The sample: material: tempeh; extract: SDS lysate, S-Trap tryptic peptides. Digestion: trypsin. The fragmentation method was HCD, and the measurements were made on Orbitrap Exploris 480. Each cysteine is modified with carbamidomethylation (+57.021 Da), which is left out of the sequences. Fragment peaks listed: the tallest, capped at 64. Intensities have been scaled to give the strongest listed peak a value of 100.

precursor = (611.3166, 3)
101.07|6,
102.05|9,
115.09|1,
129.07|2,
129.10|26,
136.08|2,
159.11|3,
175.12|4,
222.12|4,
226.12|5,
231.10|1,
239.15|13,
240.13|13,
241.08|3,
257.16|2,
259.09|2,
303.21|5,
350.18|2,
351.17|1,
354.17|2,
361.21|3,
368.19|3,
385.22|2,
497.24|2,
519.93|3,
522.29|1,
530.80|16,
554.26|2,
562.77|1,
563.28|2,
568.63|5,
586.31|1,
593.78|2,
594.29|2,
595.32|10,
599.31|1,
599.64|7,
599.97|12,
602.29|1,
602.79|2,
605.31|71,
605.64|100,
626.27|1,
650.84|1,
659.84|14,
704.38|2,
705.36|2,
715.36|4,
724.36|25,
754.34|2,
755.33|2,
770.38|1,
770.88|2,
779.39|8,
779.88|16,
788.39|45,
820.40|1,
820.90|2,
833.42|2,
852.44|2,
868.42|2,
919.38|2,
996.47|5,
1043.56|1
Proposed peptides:
1. QKQEEEPLEVQRYR - 99%
Modifications: none
Theoretical neutral mass: 1830.9224 Da
Mass error: +3.0 ppm
Backbone bonds with an ion: 8 of 13
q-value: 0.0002
Order not fixed by the main ion series: P7-E9, V10-Y13
Labelled peaks: 101.07 is a1, 102.05 is immonium E, 136.08 is immonium Y, 175.12 is y1, 231.10 is internal-EE-CO, 239.15 is b2-H2O, 240.13 is b2-NH3, 241.08 is internal-EE-H2O, 257.16 is b2, 259.09 is internal-EE, 361.21 is y5++, 368.19 is b3-NH3, 385.22 is b3, 497.24 is b4-NH3, 522.29 is y8-NH3++, 530.80 is y8++, 568.63 is y13+++, 586.31 is y9-H2O++, 595.32 is y9++, 605.31 is p-H2O+++, 605.64 is p-NH3+++, 626.27 is b5-NH3, 650.84 is y10-H2O++, 659.84 is y10++, 704.38 is y5-NH3, 715.36 is y11-H2O++, 724.36 is y11++, 754.34 is b6-H2O, 779.39 is y12-H2O++, 779.88 is y12-NH3++, 788.39 is y12++, 820.40 is b13-H2O++, 820.90 is b13-NH3++, 833.42 is y6-NH3, 852.44 is y13++, 1043.56 is y8-NH3